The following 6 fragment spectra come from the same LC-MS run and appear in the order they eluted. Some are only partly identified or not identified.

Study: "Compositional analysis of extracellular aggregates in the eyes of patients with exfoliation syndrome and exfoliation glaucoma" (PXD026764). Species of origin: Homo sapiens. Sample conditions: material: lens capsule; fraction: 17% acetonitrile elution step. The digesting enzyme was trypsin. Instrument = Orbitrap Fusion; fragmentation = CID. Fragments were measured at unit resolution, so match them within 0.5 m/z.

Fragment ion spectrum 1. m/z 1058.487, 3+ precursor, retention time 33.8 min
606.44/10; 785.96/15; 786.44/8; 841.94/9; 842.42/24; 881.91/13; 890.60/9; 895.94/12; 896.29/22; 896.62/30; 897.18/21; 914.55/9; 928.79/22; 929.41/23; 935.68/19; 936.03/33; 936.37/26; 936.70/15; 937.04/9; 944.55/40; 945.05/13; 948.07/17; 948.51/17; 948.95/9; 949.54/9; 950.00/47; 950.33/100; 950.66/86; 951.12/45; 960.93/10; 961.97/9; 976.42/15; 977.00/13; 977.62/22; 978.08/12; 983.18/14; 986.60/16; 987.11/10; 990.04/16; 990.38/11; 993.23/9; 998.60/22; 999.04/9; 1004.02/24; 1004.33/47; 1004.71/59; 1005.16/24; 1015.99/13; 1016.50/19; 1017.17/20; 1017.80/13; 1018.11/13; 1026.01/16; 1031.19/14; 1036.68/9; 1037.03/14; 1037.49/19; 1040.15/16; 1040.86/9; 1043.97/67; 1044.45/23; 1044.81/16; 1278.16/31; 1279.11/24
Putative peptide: no reliable match

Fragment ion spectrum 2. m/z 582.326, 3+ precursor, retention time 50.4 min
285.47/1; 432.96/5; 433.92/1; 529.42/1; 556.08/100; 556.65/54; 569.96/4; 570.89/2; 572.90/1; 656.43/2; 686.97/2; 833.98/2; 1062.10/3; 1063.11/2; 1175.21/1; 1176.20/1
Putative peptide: [TMT6plex]-VQDDFVEIHGK[TMT6plex] - 0.90
Mods: a TMT 6/10/11-plex tag on the N-terminus and a TMT 6/10/11-plex tag on K11
Intensity explained: 11%
Cleavages seen: 4 of 10
Ion assignments: y2 at 432.96; y2 iso1 at 433.92; y3 at 569.96; y3 iso1 at 570.89; b4 at 686.97; b7 at 1062.10; b7 iso1 at 1063.11; b8 at 1175.21

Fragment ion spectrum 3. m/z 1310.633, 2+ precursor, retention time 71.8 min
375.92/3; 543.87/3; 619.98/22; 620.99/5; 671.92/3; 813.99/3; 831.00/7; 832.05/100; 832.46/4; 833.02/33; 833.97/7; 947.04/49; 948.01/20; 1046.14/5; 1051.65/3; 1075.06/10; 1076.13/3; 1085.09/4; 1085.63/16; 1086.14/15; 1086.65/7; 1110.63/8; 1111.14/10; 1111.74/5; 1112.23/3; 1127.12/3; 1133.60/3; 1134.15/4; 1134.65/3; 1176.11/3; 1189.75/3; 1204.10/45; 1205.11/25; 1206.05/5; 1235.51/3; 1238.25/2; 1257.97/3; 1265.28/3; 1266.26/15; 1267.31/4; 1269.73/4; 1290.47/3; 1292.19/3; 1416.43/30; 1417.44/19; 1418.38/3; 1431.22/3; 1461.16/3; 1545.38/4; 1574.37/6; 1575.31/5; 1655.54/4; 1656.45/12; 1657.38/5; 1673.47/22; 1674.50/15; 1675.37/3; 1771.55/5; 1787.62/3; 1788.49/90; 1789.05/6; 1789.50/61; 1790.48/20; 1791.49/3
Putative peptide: [TMT6plex]-QWQC[Carbamidomethyl]DQEPC[Carbamidomethyl]LVDPDMIK[TMT6plex] - 0.98
Mods: a TMT 6/10/11-plex tag on the N-terminus, carbamidomethylation on C4, carbamidomethylation on C9 and a TMT 6/10/11-plex tag on K17
Intensity explained: 59%
Cleavages seen: 9 of 16
Ion assignments: y1 at 375.92; b2 at 543.87; y3 at 619.98; y3 iso1 at 620.99; b3 at 671.92; b4-H2O at 813.99; b4 or y5 at 832.05; b5 or y6 at 947.04; y7 at 1046.14; b6 at 1075.06; b6 iso1 at 1076.13; a7 at 1176.11; b7 at 1204.10; b7 iso1 at 1205.11; y10 at 1416.43; y10 iso1 at 1417.44; b9 at 1461.16; y11 at 1545.38; b10 at 1574.37; b10 iso1 at 1575.31; b11-NH3 or y12-NH3 at 1656.45; y12 or b11 at 1673.47; y13 at 1788.49

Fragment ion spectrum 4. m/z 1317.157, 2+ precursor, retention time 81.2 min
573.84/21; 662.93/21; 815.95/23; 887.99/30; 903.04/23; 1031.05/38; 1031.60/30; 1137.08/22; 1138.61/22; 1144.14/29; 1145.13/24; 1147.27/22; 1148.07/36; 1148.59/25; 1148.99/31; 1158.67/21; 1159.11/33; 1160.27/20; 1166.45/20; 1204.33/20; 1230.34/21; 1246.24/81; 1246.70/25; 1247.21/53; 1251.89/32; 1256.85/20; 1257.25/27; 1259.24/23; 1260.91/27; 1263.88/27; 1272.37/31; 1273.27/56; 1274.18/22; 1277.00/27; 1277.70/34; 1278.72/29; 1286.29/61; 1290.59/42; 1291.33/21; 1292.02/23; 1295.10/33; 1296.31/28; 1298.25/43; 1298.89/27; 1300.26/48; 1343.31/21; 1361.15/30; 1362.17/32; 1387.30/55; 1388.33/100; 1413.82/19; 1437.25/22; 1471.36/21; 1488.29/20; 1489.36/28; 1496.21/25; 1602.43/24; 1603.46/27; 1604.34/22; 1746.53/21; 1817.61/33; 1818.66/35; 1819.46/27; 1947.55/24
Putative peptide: [TMT6plex]-DAASLESQLQDTQELLQEETR - 0.40
Ion assignments: b4 at 573.84; b6 at 815.95; y7 at 887.99; b7 at 903.04; b8 at 1031.05; b9 at 1144.14; y10 at 1246.24; b10 at 1272.37; y11-H2O at 1343.31; b11 at 1387.30; b12-NH3 or y12-H2O at 1471.36; b12 at 1488.29; y12 at 1489.36; y13 at 1602.43; y13 iso1 at 1603.46; y15 at 1817.61; y15 iso1 at 1818.66

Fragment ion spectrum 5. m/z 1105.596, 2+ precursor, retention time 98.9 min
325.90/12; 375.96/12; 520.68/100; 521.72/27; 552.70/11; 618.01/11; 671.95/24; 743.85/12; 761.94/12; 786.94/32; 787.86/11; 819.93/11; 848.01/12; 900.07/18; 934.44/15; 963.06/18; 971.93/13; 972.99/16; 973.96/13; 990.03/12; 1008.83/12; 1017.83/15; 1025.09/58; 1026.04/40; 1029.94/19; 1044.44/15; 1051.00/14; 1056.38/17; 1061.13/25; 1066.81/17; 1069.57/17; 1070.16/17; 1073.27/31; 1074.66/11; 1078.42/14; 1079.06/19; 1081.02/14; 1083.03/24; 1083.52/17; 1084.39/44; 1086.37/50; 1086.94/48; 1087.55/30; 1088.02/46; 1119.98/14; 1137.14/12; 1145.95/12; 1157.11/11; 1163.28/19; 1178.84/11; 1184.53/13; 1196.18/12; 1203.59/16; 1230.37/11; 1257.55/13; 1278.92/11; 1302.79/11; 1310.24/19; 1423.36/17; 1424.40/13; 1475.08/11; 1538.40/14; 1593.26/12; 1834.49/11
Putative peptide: [TMT6plex]-DLVDDIFTVTEDEIK[TMT6plex] - 0.90
Mods: a TMT 6/10/11-plex tag on the N-terminus and a TMT 6/10/11-plex tag on K15
Intensity explained: 17%
Cleavages seen: 7 of 14
Ion assignments: y1 at 375.96; y3 at 618.01; b4 at 671.95; b5 at 786.94; b5 iso1 at 787.86; b6 at 900.07; y6 at 963.06; y8 at 1163.28; y9 at 1310.24; y10 at 1423.36; y10 iso1 at 1424.40; y11 at 1538.40; b14 at 1834.49

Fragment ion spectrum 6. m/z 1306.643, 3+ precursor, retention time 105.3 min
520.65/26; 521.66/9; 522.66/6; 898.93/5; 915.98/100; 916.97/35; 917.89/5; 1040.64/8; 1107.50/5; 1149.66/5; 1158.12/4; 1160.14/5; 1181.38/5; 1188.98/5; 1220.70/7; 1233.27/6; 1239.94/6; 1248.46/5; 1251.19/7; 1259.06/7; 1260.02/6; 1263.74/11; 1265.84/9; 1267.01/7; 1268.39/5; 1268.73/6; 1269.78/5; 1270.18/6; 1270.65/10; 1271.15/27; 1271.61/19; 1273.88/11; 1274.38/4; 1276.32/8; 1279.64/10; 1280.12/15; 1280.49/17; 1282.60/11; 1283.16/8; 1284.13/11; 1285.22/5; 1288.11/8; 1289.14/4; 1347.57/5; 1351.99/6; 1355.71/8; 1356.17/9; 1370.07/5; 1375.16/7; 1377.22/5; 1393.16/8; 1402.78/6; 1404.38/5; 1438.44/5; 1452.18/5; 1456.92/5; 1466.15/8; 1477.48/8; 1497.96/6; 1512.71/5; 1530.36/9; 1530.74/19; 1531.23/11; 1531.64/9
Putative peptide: no confident match